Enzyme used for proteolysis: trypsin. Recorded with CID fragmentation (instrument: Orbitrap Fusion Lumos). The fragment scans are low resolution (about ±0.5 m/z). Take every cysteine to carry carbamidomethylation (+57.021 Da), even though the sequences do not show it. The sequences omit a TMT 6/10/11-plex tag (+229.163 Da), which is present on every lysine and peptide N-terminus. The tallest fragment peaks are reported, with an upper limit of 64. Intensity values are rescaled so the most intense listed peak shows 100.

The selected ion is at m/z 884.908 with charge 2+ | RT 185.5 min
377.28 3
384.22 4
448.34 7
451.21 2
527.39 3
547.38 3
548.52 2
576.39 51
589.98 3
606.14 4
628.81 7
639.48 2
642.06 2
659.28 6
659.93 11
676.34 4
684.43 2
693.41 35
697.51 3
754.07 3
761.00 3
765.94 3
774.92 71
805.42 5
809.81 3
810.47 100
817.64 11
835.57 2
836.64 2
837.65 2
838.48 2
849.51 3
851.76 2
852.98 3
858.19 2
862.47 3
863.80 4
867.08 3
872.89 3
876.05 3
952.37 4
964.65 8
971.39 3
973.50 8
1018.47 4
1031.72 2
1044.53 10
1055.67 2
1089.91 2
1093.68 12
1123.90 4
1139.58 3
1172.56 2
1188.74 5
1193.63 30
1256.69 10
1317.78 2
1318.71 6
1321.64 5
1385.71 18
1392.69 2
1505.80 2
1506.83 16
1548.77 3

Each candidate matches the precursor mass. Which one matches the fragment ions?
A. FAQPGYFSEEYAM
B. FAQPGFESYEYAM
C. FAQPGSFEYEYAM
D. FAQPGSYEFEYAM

Which one? C, FAQPGSFEYEYAM. b and y ions matched: 12 for A, 12 for B, 16 for C and 13 for D.

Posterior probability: 0.99
Peak labels: 377.28: b1, 384.22: y3, 448.34: b2, 576.39: b3, 676.34: y5, 805.42: y6, 817.64: b6, 876.05: precursor-H2O 2+, 952.37: y7, 964.65: b7, 1093.68: b8, 1193.63: y10, 1256.69: b9, 1321.64: y11, 1385.71: b10, 1392.69: y12, 1548.77: b11